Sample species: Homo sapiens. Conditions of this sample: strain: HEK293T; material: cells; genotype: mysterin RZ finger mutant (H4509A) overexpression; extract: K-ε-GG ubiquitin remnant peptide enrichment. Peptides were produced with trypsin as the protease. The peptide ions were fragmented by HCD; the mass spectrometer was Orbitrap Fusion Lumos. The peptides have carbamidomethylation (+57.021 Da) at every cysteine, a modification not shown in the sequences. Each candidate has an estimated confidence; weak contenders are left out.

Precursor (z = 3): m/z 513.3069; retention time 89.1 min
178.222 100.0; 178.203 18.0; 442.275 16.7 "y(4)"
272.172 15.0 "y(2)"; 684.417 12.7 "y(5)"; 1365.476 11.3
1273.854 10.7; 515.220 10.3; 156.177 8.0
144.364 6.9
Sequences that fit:
- DNALTLLIK(+114.04)AVPR 0.90
Modified residues: a diglycine remnant of ubiquitin on K9; Chemical formula: C68H120N20O20; Precursor error: +0.1 ppm; Bond coverage: 3 of 12; Source protein: Protein unc-45 homolog A (UNC45A, Q9H3U1); Species: Homo sapiens; Observed mass: 1536.899 Da